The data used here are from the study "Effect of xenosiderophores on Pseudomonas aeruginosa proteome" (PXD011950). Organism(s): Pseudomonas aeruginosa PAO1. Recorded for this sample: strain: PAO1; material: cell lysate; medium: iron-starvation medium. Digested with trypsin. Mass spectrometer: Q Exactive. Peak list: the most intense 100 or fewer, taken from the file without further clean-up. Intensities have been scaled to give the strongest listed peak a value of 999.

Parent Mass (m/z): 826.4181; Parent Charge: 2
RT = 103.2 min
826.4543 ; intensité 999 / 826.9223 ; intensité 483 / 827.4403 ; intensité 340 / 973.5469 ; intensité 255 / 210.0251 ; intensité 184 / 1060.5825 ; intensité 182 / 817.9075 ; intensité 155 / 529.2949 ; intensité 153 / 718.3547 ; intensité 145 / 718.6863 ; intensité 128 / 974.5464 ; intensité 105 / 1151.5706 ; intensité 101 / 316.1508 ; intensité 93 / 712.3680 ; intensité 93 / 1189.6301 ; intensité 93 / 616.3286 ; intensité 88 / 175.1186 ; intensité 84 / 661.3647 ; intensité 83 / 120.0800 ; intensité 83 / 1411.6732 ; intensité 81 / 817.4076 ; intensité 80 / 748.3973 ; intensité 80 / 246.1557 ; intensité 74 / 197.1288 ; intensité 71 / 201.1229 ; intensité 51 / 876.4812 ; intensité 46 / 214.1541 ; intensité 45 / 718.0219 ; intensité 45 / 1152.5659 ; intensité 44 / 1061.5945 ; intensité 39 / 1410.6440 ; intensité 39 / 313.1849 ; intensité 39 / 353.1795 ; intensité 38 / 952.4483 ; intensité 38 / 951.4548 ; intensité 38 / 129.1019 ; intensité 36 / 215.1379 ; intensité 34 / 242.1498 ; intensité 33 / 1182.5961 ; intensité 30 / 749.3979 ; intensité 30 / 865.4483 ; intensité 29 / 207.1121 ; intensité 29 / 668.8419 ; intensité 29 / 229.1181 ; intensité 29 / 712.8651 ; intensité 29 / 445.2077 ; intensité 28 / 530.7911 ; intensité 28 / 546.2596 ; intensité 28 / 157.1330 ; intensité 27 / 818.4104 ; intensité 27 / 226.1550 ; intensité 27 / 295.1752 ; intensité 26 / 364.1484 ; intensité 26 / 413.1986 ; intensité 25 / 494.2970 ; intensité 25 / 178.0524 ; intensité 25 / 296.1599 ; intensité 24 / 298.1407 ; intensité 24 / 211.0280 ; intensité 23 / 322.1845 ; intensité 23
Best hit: DLSFESPKSPEIFR
Estimated confidence: 99%
Modifications: none | Matched intensity: 35% | Bond coverage: 10 of 13 | From protein: Protein-export protein SecB (secB, Q9HU56) | Location: 26-39 | Species: Pseudomonas aeruginosa
Interpreted peaks:
ion	m/z
y1	175.1186
y2	322.1845
y5	661.3647
y6	748.3973
y7	876.4812
y8	973.5469
y9	1060.5825
y9++	530.7911
y10	1189.6301
y11++	668.8419
y12++	712.3680
b2	229.1181
b3	316.1508
b3-H2O	298.1407
b4-H2O	445.2077
a2	201.1229
precursor-H2O++	817.4076
precursor-NH3++	817.9075
int. PK	226.1550
int. SPK-H2O	295.1752
int. SPK	313.1849
int. SFE	364.1484
immonium F	120.0800
y12++ isotope	712.8651
y6 isotope	749.3979
precursor-NH3++ isotope	818.4104
y8 isotope	974.5464
y9 isotope	1061.5945